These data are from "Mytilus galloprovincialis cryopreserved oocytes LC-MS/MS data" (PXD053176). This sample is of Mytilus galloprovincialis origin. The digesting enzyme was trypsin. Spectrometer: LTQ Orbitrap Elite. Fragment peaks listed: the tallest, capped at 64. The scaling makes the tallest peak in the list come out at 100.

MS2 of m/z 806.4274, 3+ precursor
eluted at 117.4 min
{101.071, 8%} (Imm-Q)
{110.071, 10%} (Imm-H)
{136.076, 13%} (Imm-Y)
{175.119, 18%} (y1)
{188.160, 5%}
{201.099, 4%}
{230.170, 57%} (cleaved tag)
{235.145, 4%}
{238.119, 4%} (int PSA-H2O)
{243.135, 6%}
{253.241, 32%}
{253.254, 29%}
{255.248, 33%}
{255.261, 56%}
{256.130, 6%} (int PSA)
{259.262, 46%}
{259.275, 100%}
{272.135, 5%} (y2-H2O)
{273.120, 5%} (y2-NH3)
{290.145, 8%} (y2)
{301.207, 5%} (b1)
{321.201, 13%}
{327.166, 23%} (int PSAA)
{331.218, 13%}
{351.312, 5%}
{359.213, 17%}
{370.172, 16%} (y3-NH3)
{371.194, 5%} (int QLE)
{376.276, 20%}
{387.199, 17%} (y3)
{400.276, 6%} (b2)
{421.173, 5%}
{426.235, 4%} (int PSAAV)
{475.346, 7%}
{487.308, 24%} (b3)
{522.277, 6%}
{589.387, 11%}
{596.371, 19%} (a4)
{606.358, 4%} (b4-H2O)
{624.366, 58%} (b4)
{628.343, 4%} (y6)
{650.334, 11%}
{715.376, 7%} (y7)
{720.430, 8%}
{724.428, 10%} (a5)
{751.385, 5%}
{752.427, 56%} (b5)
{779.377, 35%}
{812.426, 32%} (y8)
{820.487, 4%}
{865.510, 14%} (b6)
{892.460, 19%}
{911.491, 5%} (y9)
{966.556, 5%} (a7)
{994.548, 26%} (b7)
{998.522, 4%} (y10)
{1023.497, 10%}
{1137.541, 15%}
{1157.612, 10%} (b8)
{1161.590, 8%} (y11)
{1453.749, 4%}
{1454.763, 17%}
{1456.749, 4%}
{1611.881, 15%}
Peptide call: (tmt)-AVSHQLEYVYSVPSAAVPN(deam)R, probability 0.98
PTMs: a TMT 6/10/11-plex tag on the N-terminus and deamidation on N19; Precursor mass error: +0.6 ppm; Explained intensity: 47%; Cleavages seen: 17 of 19; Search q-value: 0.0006; Protein: Uncharacterized protein (MGAL_10B060635, A0A8B6GB76); Protein's organism: Mytilus galloprovincialis; Observed mass: 2416.260 Da